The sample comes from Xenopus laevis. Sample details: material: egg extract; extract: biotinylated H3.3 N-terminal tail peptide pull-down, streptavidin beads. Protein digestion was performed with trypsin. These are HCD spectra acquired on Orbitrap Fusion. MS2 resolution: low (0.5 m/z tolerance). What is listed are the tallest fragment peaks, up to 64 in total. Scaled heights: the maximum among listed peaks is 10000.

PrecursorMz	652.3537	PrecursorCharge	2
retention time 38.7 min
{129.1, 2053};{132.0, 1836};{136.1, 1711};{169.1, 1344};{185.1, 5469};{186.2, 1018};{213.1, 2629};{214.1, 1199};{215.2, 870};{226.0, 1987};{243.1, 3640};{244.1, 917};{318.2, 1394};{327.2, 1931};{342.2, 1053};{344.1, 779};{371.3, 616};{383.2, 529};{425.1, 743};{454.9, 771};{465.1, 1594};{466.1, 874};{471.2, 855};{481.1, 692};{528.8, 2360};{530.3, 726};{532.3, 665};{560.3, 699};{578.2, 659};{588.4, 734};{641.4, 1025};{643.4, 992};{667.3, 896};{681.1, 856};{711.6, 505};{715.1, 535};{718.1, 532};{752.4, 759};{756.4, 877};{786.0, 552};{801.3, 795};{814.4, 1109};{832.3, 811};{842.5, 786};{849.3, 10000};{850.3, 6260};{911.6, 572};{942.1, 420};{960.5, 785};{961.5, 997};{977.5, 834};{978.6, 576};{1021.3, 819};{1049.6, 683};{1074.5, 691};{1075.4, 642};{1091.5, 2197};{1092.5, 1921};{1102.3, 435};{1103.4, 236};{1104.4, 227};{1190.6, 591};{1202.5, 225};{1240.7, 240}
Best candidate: IVNQPSSLFGNK
Posterior probability: 0.99
Could also be: none close
Mods: none
Chemical formula: C58H94N16O18
Share of listed intensity explained: 57%
Cleavages seen: 8 of 11
From protein: E3 ubiquitin-protein ligase HUWE1 (LOC108704466, A0A8J1LIZ5)
Position in protein: 2304-2315
Observed mass: 1302.693 Da
Stretches of unproven order: G10-K12
What each peak is: [(129.1, "y1-H2O"), (185.1, "a2"), (213.1, "b2"), (243.1, "y2-H2O"), (318.2, "y3"), (327.2, "b3"), (425.1, "y8^2+"), (465.1, "y4"), (560.3, "y5-H2O"), (578.2, "y5"), (643.4, "p-H2O^2+"), (752.4, "y7"), (832.3, "y8-NH3"), (849.3, "y8"), (850.3, "y8 iso1"), (960.5, "y9-NH3"), (977.5, "y9"), (978.6, "y9 iso1"), (1074.5, "y10-NH3"), (1091.5, "y10"), (1092.5, "y10 iso1"), (1190.6, "y11")]